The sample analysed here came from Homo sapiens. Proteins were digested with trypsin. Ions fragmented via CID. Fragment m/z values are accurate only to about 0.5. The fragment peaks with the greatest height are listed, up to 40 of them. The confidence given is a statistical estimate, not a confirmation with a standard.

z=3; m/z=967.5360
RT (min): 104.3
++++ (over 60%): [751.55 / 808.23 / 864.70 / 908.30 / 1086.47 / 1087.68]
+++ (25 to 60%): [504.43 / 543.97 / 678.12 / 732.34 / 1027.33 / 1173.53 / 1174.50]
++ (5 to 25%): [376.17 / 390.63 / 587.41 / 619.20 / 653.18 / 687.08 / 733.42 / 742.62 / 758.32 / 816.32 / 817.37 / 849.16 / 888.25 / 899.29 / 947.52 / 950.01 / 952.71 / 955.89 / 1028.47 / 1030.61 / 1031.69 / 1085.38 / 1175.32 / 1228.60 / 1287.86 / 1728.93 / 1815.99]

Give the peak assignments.
376.17,y1
619.20,y3
732.34,y4
1086.47,y8
543.97,y8++
1173.53,y9
587.41,y9++
653.18,b3
816.32,b4
1027.33,b6
751.55,b10++
808.23,b11++
864.70,b12++
908.30,b13++
1085.38,b17++
947.52,b14-H2O++
733.42,y4 isotope
817.37,b4 isotope
1028.47,b6 isotope
1174.50,y9 isotope

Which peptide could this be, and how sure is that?
[TMT6plex]-FIYYPNPTFELLSPTGVLDQK[TMT6plex] (secure)

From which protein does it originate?
Plexin-A2 (PLXNA2, O75051), residues 1137 to 1157.

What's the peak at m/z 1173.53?
What appears at m/z 1173.53 is y9, namely the last 9 residues (SPTGVLDQK), charge 1+.